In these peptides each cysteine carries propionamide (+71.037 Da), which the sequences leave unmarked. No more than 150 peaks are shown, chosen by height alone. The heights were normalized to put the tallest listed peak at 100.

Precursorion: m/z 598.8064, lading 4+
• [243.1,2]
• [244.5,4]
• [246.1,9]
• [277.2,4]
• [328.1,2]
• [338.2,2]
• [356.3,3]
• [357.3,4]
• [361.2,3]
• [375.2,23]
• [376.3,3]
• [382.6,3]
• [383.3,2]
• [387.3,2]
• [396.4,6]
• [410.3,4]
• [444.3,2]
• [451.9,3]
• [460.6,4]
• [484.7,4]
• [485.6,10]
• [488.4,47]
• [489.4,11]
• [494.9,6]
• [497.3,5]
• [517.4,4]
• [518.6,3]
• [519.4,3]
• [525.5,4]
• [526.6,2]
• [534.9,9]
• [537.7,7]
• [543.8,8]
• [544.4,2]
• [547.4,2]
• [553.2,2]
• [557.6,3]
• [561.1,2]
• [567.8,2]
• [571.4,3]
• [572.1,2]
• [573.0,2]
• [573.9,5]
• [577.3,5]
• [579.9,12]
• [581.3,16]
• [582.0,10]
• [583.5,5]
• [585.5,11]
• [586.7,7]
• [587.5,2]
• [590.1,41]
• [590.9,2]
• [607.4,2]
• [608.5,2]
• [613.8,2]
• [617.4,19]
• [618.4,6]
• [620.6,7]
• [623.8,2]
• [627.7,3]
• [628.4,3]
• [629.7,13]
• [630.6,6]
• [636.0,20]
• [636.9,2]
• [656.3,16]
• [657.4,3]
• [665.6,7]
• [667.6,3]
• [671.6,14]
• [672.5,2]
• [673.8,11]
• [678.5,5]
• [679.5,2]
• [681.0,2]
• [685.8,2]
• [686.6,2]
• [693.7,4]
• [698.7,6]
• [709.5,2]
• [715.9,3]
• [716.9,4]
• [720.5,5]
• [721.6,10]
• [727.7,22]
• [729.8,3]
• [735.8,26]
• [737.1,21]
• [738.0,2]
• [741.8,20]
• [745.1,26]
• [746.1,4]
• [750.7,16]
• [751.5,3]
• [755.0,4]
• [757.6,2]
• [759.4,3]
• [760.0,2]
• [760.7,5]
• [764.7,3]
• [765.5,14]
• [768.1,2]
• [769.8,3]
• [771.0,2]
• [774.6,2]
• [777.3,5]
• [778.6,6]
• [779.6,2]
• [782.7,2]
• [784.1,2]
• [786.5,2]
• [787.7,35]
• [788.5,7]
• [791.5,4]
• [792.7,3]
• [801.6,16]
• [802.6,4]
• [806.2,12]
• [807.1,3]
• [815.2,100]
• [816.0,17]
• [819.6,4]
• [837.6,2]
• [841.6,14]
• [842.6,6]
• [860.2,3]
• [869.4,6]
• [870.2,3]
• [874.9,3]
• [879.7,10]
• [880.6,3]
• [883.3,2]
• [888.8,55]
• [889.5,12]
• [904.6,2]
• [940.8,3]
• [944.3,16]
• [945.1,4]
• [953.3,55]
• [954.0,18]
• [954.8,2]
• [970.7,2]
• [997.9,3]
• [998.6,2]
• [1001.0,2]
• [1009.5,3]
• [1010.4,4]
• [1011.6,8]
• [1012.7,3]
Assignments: y2 (246.1), y3 (375.2), y3 M+1 (376.3), y4 (488.4), y4 M+1 (489.4), b14^3 (543.8), y14^3 (579.9), b5 (585.5), y5 (617.4), y5 M+1 (618.4), b6 (656.3), b6 M+1 (657.4), y12^2 (737.1), b13^2 (750.7), y13^2 (787.7), b14-18^2 (806.2), b14^2 (815.2), b7 (819.6), b15-18^2 (879.7), b15^2 (888.8), b16^2 (953.3)
First choice: LVKEDAYTSIHIEEFELEAR
Assignment confidence: near certain
Chemical formula: C107H166N26O36
Precursor mass error: +0.3 ppm
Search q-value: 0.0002
Neutral mass: 2391.196 Da

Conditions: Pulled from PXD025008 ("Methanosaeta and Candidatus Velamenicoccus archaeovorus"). Sample conditions: run type: fraction series; organism: Methanosaeta and Candidatus Velamenicoccus archaeovorus (enrichment culture); material: cells; medium: methanogenic medium with limonene as carbon source; extract: 10 000 S pellet (10kS cells); fraction: gel slice 02. Digestion: trypsin. Precursors were fragmented using CID; instrument: LTQ Orbitrap Velos. Fragment masses are of low resolution, good to about 0.5 m/z.